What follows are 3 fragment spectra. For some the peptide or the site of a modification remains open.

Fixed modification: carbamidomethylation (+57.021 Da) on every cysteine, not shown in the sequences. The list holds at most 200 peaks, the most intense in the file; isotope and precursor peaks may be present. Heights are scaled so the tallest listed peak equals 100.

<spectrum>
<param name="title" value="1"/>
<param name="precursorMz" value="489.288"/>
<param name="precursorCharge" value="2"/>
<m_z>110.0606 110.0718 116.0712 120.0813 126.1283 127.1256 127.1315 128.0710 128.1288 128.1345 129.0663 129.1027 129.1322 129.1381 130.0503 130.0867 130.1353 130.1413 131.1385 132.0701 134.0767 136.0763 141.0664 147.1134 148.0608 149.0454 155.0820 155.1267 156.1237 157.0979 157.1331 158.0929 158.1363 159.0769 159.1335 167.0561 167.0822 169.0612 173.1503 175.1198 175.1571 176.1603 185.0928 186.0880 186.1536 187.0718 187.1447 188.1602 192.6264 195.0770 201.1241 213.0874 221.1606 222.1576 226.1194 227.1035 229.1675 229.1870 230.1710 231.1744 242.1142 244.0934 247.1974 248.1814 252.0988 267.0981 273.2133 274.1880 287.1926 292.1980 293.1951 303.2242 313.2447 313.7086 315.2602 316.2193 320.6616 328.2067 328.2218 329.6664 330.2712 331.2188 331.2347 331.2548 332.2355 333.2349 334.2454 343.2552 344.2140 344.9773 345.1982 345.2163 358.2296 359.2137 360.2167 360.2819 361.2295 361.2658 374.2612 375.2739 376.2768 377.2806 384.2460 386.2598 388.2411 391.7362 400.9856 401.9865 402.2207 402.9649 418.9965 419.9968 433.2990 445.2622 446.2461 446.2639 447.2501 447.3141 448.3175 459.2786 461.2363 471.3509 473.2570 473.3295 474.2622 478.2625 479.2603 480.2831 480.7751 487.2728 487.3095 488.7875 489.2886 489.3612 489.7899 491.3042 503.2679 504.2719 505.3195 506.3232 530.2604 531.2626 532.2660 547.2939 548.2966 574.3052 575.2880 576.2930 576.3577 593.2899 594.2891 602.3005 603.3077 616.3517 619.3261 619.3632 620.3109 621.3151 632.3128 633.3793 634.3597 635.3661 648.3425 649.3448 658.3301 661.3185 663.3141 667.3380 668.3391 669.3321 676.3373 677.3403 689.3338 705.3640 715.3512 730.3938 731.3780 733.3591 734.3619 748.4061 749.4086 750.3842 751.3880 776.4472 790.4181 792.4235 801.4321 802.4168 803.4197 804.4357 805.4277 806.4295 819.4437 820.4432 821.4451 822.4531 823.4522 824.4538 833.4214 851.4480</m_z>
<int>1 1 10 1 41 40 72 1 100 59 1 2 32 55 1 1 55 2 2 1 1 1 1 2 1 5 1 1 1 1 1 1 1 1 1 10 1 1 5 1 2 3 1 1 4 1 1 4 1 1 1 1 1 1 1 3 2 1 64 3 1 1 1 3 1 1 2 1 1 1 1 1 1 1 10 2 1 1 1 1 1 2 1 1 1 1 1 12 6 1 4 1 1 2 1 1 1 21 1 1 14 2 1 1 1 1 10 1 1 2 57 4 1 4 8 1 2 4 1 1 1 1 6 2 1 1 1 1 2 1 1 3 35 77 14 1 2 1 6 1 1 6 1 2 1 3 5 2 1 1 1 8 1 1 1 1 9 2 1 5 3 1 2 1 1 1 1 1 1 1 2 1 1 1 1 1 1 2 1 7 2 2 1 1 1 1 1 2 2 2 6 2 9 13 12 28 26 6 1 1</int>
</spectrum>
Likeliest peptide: not identified

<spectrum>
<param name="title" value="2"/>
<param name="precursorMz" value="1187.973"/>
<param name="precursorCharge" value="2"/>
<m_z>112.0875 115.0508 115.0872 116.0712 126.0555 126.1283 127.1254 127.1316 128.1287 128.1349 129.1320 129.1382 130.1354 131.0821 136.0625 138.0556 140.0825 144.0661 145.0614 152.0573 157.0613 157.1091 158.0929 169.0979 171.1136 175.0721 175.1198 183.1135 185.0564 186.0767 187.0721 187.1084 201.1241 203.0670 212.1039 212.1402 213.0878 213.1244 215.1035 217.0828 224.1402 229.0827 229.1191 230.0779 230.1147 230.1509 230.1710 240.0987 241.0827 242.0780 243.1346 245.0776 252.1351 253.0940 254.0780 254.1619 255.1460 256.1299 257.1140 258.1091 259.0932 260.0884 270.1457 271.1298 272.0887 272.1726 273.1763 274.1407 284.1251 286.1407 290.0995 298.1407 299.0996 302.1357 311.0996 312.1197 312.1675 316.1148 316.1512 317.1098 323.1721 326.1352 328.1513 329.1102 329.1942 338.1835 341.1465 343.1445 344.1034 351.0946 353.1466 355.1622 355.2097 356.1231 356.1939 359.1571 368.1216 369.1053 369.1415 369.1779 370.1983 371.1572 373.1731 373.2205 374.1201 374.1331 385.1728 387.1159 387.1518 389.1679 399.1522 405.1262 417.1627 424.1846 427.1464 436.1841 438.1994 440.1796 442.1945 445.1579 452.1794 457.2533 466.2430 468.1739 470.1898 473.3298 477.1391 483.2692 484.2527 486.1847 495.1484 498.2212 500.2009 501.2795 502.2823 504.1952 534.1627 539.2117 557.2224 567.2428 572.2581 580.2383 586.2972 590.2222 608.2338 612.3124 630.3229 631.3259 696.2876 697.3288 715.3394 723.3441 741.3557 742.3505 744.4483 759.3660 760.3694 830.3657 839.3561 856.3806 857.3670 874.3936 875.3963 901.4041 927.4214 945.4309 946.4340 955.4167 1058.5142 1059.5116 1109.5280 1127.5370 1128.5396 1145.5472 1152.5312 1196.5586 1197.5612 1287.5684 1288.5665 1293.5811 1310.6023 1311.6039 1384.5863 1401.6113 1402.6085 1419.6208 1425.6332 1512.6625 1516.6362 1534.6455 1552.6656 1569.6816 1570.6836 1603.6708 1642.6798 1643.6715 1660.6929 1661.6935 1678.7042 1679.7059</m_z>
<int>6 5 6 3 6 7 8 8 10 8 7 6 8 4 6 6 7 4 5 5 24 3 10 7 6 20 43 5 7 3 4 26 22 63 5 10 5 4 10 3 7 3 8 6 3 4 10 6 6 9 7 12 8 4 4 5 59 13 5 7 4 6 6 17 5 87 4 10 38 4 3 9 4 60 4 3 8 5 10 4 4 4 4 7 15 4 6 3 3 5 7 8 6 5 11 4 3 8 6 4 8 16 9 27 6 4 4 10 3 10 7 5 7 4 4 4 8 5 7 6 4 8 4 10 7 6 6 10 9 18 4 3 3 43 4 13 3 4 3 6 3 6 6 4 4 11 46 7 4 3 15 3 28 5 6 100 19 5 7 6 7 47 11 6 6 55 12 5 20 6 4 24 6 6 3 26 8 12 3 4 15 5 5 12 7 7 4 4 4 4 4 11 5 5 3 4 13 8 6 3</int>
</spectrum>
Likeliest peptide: SDVSDIGSDNCS[Phospho]LADEEQTPR (probable); SDVSDIGS[Phospho]DNCSLADEEQTPR (unlikely)
Chemical formula: C89H144N27O45PS | Intensity explained: 65%
Fragment matches (top candidate): imm R-NH3 112.0875, internal-GS 145.0614, y1-H2O 157.1091, y1-NH3 158.0929, internal-VS-H2O 169.0979, internal-IG 171.1136, a2 175.0721, y1 175.1198, b2-H2O 185.0564, internal-AD 187.0721, internal-VS 187.1084, internal-DI-CO 201.1241, b2 203.0670, internal-QT-H2O 212.1039, internal-DV 215.1035, internal-DE-CO 217.0828, internal-DI 229.1191, internal-DN 230.0779, internal-QT 230.1147, internal-EQ-H2O 240.0987, internal-EE-H2O 241.0827, internal-GSD-H2O 242.0780, internal-DE 245.0776, y2-H2O 254.1619, y2-NH3 255.1460, internal-EQ 258.1091, internal-EE 259.0932, internal-GSD 260.0884, y2 272.1726, y2 isotope 273.1763, a3 274.1407, b3-H2O 284.1251, internal-DIG 286.1407, internal-SDI-H2O 298.1407, internal-SDN-H2O 299.0996, b3 302.1357, internal-ADE 316.1148, internal-SDI 316.1512, internal-SDN 317.1098, internal-EQT-H2O 341.1465, y3-H2O 355.2097, y3-NH3 356.1939, internal-EQT 359.1571, internal-EEQ-H2O 369.1415, b4-H2O 371.1572, internal-SDIG 373.1731, y3 373.2205, internal-DEE 374.1201, internal-GSDN 374.1331, internal-EEQ 387.1518, b4 389.1679, internal-DVSD 417.1627, internal-ADEE 445.1579, internal-SDNC 477.1391, y4-H2O 483.2692, y4-NH3 484.2527, b5-H2O 486.1847, y4 501.2795, y4 isotope 502.2823, b5 504.1952, y5-H2O 612.3124, y5 630.3229, y5 isotope 631.3259, y6-H2O 741.3557, y6-H2O isotope 742.3505, y6 759.3660, y6 isotope 760.3694, y7-H2O 856.3806, y7-NH3 857.3670, y7 874.3936, y7 isotope 875.3963, y8-H2O 927.4214, y8 945.4309, y8 isotope 946.4340, y9 1058.5142, y9 isotope 1059.5116, y10-H3PO4 1127.5370, y10-H3PO4 isotope 1128.5396, y11-H3PO4 1287.5684, y11-H3PO4 isotope 1288.5665, y12-H3PO4 1401.6113, y12-H3PO4 isotope 1402.6085, y13-H3PO4 1516.6362, y14-H3PO4 1603.6708, y15-H3PO4 1660.6929, y15-H3PO4 isotope 1661.6935

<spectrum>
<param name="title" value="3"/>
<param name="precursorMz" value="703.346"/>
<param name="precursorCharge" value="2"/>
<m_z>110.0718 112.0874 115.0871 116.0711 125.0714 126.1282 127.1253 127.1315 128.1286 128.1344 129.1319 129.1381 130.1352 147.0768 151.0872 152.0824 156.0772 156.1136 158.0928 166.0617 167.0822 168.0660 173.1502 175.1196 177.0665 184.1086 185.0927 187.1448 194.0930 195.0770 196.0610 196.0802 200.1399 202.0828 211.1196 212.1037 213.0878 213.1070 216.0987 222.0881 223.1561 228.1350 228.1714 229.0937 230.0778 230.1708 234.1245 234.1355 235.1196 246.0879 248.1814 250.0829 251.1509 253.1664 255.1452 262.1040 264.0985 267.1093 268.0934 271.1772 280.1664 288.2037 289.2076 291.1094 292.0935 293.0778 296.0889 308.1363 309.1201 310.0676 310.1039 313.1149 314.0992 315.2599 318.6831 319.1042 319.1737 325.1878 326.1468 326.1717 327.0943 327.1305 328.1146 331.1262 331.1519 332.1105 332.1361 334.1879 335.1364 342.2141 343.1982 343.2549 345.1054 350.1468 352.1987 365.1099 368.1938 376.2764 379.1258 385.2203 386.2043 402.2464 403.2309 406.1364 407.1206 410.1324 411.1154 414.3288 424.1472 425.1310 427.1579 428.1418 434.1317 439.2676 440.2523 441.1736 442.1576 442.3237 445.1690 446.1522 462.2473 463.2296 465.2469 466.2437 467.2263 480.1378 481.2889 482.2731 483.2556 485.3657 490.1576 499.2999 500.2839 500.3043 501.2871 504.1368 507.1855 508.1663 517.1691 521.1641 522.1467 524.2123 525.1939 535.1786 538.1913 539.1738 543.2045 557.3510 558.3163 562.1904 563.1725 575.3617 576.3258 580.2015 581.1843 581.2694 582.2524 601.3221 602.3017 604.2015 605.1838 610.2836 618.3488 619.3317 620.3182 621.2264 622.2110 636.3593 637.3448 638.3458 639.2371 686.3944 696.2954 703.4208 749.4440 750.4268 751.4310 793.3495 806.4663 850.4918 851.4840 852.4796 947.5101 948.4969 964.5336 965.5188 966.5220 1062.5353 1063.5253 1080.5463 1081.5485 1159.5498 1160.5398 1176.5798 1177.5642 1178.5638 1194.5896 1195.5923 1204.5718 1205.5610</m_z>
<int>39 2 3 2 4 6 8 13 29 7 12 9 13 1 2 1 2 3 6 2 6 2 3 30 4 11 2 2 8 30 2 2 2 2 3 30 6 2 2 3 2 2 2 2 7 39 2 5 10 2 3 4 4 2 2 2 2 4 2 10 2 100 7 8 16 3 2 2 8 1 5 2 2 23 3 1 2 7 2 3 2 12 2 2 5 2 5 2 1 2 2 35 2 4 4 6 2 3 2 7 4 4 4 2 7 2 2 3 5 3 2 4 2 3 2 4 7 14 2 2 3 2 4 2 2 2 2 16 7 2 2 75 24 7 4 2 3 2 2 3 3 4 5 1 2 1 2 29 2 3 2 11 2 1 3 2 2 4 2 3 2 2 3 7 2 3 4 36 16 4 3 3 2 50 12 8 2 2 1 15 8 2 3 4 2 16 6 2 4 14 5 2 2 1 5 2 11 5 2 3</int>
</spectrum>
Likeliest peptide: NPNN[Deamidated]N[Deamidated]TIHPNLR (probable); NPN[Deamidated]NN[Deamidated]TIHPNLR (unlikely)
Chemical formula: C58H92N20O21 | Intensity explained: 49%
Fragment matches (top candidate): imm H 110.0718, imm R-NH3 112.0874, y1-NH3 158.0928, y1 175.1196, a2 184.1086, b2-H2O 194.0930, b2-NH3 195.0770, b2-NH3 isotope 196.0802, internal-NL-CO 200.1399, internal-NN[Deamidated]-CO 202.0828, b2 212.1037, b2 isotope 213.1070, internal-IH-CO 223.1561, internal-NL 228.1350, internal-NN[Deamidated] 230.0778, internal-HP 235.1196, internal-IH 251.1509, y2-NH3 271.1772, y2 288.2037, y2 isotope 289.2076, b3-H2O 308.1363, b3-NH3 309.1201, internal-N[Deamidated]N[Deamidated]T-H2O 314.0992, internal-PNL 325.1878, b3 326.1468, internal-PNN[Deamidated] 327.1305, internal-N[Deamidated]N[Deamidated]T 332.1105, internal-TIH-H2O 334.1879, internal-NN[Deamidated]N[Deamidated] 345.1054, internal-TIH 352.1987, y3-NH3 385.2203, y3 402.2464, b4-NH3 424.1472, b4 441.1736, internal-PNN[Deamidated]N[Deamidated] 442.1576, internal-NN[Deamidated]N[Deamidated]T 446.1522, internal-IHPN 462.2473, internal-N[Deamidated]TIH 467.2263, y4-H2O 481.2889, y4-NH3 482.2731, y4 499.2999, y4 isotope 500.3043, b5-H2O 538.1913, b5-NH3 539.1738, internal-PNN[Deamidated]N[Deamidated]T 543.2045, y5-NH3 619.3317, y5 636.3593, b6-H2O 639.2371, y6 749.4440, y7 850.4918, y7 isotope 851.4840, y7 2nd isotope 852.4796, y8-H2O 947.5101, y8-NH3 948.4969, y8 965.5188, y8 isotope 966.5220, y9-H2O 1062.5353, y9-NH3 1063.5253, y9 1080.5463, y9 isotope 1081.5485, y10-H2O 1176.5798, y10-NH3 1177.5642, y10-NH3 isotope 1178.5638, y10 1194.5896, y10 isotope 1195.5923

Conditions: Origin (species): Mus musculus.